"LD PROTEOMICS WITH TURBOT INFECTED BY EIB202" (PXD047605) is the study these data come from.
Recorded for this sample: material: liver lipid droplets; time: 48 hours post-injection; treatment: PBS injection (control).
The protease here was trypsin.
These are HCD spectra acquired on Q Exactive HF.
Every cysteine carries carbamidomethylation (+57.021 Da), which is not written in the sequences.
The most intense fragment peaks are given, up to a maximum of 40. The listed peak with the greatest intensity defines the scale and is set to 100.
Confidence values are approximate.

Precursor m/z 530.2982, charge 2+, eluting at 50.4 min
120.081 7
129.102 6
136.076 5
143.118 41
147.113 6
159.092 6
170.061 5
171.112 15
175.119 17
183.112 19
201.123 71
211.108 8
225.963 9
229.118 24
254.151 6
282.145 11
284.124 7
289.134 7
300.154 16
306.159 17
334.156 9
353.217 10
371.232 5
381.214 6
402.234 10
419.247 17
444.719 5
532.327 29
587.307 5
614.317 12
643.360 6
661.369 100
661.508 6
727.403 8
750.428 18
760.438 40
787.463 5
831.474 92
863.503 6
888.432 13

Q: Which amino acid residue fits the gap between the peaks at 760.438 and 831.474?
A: Spacing 71.036 -> alanine (A), residue mass 71.037.

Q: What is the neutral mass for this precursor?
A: 1058.582 Da, found by subtracting 1.00728 from the m/z and multiplying the difference by 2.

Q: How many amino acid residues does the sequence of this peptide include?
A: A total of 9 residues.

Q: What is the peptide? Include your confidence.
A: EVAVELLMR
Reliability: firm, 99%

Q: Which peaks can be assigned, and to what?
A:
143.118,int. VA-28
171.112,int. VA
175.119,y1
201.123,a2
211.108,b2-18
229.118,b2
282.145,b3-18
289.134,y2-17
300.154,b3
306.159,y2
381.214,b4-18
419.247,y3
532.327,y4
643.360,y5-18
661.369,y5
760.438,y6
831.474,y7

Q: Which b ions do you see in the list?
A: b2 and b3.

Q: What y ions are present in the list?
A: y1, y2, y3, y4, y5, y6 and y7.

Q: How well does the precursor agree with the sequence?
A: Calculated m/z: 530.2970; error: +2.3 ppm.

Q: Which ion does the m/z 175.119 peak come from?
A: Identity of m/z 175.119: y1 - the last residue (R), charge 1+.